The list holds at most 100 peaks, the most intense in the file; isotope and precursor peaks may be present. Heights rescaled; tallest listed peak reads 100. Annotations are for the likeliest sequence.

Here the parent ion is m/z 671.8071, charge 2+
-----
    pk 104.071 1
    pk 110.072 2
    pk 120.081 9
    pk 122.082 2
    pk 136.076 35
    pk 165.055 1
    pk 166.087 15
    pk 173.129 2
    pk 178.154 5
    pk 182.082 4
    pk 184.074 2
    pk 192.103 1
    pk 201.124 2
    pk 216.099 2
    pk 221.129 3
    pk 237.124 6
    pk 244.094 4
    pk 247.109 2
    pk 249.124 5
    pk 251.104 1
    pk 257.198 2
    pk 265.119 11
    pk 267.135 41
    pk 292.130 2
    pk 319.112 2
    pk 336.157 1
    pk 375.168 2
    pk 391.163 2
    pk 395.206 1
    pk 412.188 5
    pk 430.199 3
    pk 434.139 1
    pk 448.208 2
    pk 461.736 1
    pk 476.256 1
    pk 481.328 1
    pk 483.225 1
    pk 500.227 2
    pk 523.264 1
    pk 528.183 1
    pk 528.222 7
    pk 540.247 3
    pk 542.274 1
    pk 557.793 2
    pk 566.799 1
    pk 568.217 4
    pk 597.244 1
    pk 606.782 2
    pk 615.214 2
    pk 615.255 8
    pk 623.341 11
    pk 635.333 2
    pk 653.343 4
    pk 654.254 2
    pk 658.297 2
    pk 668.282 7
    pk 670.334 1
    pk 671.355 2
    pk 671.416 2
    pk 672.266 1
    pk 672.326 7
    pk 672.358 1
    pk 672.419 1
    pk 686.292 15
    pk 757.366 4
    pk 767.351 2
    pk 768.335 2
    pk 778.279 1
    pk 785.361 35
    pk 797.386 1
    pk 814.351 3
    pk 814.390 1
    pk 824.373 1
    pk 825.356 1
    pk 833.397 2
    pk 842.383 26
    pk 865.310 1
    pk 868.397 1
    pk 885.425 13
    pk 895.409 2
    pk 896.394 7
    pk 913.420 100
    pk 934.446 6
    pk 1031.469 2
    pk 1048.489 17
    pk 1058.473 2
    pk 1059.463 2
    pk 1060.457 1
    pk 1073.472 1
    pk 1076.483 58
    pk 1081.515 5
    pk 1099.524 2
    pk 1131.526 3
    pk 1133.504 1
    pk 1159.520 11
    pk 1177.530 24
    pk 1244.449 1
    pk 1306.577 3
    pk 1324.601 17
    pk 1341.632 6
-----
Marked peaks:
mz,ion
166.087,y1 +F
267.135,y2 +T
430.199,y3 +Y
1099.524,y10
244.094,b2 +NE
391.163,b3 +F
528.222,b4 +H
615.255,b5 +S
686.292,b6 +A
785.361,b7 +V
842.383,b8 +G
913.420,b9 +A
1076.483,b10 +Y
1177.530,b11 +T
249.124,y2-H2O
412.188,y3-H2O
483.225,y4-H2O
540.247,y5-H2O
797.386,y8-H2O
934.446,y9-H2O
1081.515,y10-H2O
597.244,b5-H2O
668.282,b6-H2O
767.351,b7-H2O
768.335,b7-NH3
824.373,b8-H2O
825.356,b8-NH3
895.409,b9-H2O
896.394,b9-NH3
448.208,b9-H2O(2+)
1058.473,b10-H2O
1059.463,b10-NH3
1159.520,b11-H2O
216.099,a2
500.227,a4
658.297,a6
757.366,a7
814.390,a8
885.425,a9
1048.489,a10
237.124,int YT-CO
247.109,int YT-H2O
265.119,int YT
292.130,int GAY
336.157,int AYT
395.206,int HSAV
110.072,Imm-H
120.081,Imm-F
136.076,Imm-Y
Plausible peptides:
1. NEFHSAVGAYTF (high)
Modified residues: none; Molecular formula: C62H83N15O19; Calculated mass: 1341.5990 Da; Error: +0.5 ppm; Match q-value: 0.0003; Taxon: Homo sapiens; Measured neutral mass: 1341.600 Da; Residues whose order the peaks leave open: N1-E2

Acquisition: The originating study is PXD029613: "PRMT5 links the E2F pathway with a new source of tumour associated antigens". The analysed material came from Homo sapiens. HLA class I complexes immunoprecipitated with W6/32 antibody, eluted with acetic acid, peptides separated on ProSwift RP-1S into two pooled fractions (even/odd), label-free, Orbitrap Fusion Lumos. Sample details: strain: HCT116; material: colon cancer cells. No digest: the peptides were measured without adding a protease. Instrument of acquisition: Orbitrap Fusion Lumos.